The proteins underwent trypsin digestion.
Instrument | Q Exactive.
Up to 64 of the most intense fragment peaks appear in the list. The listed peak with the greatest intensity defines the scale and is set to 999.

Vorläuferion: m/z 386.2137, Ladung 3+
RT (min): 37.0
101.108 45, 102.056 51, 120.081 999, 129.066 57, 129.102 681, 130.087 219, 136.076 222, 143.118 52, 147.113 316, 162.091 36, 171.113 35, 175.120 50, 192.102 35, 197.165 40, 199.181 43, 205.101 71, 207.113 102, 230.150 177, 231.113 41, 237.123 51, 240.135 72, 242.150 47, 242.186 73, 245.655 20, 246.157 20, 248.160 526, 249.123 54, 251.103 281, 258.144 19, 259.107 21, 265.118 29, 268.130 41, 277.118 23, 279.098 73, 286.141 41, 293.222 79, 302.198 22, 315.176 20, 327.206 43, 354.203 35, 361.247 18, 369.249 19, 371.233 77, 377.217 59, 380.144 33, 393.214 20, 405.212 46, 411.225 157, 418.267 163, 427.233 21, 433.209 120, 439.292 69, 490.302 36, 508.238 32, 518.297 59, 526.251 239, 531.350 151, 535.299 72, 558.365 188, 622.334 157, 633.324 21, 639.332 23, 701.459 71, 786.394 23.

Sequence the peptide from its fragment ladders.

Neutral precursor mass: 1155.619 Da, from m/z 386.2137 at charge 3+.

y ladder as read from the C-terminus, with water plus a proton (19.018) as the base:
y1 147.113: +128.095 = K
y2 248.160: +101.047 = T
y3 411.225: +163.065 = Y
y4 526.251: +115.026 = D
y5 639.332: +113.081 = L/I
Delta (MH+ - last y): 517.29 = a gap that this step does not resolve

The b ions, taken from the N-terminus, build up from a proton (1.007):
b2 242.186: +241.179 = maybe K + L/I; order not shown
b3 371.233: +129.047 = E
b4 518.297: +147.064 = F

These singly charged ions give only part of the sequence: [241.179 Da]EFLDYTK. I and L are not distinguished.

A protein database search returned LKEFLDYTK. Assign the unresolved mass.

241.179 Da is LK, whose residues add up to 241.179.
Total: 1155.618 Da calculated, 1155.619 Da from the precursor.

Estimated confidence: near certain
Peak assignments:
K immonium: 101.108
E immonium: 102.056
F immonium: 120.081
y1-H2O: 129.102
y1-NH3: 130.087
Y immonium: 136.076
y1: 147.113
y2-H2O: 230.150
internal YT-CO: 237.123
internal KE-H2O: 240.135
b2: 242.186
y2: 248.160
internal EF-CO: 249.123
internal DY-CO: 251.103
internal KE: 258.144
internal EF-H2O: 259.107
internal YT: 265.118
internal EF: 277.118
internal DY: 279.098
b3-NH3: 354.203
b3: 371.233
internal DYT: 380.144
y3-H2O: 393.214
internal KEF: 405.212
y3: 411.225
a4: 490.302
y4-H2O: 508.238
b4: 518.297
y4: 526.251
y5: 639.332
Likely also present: AGLIGLTK [z=2] - b2 129.066, b3 242.150, y3 361.247, y4 418.267, y5 531.350, y7 701.459